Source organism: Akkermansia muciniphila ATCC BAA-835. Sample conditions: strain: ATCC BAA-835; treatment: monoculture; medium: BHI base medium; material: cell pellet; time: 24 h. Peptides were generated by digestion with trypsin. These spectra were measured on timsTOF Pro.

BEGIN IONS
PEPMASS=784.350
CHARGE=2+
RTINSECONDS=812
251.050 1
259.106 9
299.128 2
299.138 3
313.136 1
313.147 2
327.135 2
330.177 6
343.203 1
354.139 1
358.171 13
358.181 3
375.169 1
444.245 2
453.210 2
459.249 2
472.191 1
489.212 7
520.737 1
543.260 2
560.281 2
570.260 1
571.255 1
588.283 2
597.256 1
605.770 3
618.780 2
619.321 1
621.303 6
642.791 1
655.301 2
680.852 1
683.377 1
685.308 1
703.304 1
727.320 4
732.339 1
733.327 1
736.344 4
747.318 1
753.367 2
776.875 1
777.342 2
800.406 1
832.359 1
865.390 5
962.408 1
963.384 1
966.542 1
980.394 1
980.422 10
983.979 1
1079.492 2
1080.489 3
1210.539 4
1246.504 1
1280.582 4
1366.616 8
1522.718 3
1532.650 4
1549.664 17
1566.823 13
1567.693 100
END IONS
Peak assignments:
mz,ion
459.249,y3
736.344,y5
865.390,y6
980.422,y7
1079.492,y8
1210.539,y9
605.770,y9++
655.301,y10++
1366.616,y11
727.320,y12++
259.106,b3
358.171,b4
489.212,b5
588.283,b6
703.304,b7
832.359,b8
1246.504,b11
962.408,y7-H2O
963.384,y7-NH3
597.256,y9-NH3++
472.191,b5-NH3
570.260,b6-H2O
571.255,b6-NH3
685.308,b7-H2O
330.177,a4
560.281,a6
1567.693,parent
375.169,int(SGVM)
1080.489,y8 isotope
Candidate: NSGVMVDENYHFR (prob. 0.99)
Modifications: none | Monoisotopic mass: 1566.6885 Da | Bonds covered: 10 of 12 | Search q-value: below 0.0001 | Source protein: beta-N-acetylhexosaminidase (Amuc_1815, B2UN22) | Position in protein: 658-670 | Species: Akkermansia muciniphila | Neutral mass: 1566.685 Da